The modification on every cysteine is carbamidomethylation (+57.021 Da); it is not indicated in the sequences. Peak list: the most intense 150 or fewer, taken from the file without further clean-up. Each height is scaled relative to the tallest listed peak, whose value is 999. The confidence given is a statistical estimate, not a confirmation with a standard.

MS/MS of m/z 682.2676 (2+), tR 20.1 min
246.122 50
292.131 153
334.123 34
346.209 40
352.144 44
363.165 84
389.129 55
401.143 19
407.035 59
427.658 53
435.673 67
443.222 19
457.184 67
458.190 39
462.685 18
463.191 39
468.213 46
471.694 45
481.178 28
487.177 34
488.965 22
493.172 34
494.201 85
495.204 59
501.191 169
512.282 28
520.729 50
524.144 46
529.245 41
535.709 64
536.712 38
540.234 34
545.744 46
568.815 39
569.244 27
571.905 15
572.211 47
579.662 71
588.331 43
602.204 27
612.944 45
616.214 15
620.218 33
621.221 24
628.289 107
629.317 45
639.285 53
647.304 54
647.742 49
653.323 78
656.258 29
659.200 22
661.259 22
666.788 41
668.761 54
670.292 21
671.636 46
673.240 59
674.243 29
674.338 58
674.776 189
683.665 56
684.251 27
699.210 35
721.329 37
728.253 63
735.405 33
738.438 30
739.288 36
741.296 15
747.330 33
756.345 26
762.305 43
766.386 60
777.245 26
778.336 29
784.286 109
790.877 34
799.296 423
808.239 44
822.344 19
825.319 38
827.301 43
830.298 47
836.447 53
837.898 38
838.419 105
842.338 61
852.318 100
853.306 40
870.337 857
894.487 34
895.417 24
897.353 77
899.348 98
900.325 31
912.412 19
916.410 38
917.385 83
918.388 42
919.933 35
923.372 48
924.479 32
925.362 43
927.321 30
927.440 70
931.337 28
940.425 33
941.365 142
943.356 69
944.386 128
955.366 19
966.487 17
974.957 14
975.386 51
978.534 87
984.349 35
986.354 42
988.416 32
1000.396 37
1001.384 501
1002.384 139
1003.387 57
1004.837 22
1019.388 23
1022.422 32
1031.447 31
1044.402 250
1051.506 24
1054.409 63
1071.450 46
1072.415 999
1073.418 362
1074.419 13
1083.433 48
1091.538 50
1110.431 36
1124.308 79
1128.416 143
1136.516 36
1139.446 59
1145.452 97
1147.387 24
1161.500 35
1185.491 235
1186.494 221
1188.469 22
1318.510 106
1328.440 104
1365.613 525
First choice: MDTHENAAMAIC, probability 99%
Calculated monoisotopic mass: 1362.5366 Da | Share of listed intensity explained: 42% | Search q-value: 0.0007 | Source protein: RRM domain-containing protein (PDIGIT_LOCUS5729, A0A9W4UC89) | Precursor neutral mass: 1362.521 Da | Peptide ends: one end was not made by the enzyme | Order taken from the database: M1-N6
Annotation:
- 292.13: y2
- 363.17: y3
- 435.67: b8(2+)
- 494.20: y4
- 495.20: y4+i
- 501.19: b9(2+)
- 728.25: b6
- 799.30: b7
- 842.34: a8
- 852.32: b8-H2O
- 853.31: b8-NH3
- 870.34: b8
- 984.35: b9-NH3
- 1001.38: b9
- 1002.38: b9+i
- 1003.39: b9+2i
- 1054.41: b10-H2O
- 1072.42: b10
- 1073.42: b10+i
- 1074.42: b10+2i
- 1185.49: b11
- 1186.49: b11+i

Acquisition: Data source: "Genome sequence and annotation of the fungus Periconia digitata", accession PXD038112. Sample: Periconia digitata. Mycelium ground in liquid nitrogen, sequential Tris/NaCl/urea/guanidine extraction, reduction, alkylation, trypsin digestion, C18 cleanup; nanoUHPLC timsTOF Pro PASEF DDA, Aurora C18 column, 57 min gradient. The sample: strain: Y3 (CNCM I-4278); material: mycelium. Digestion enzyme: trypsin. Data acquired on timsTOF Pro.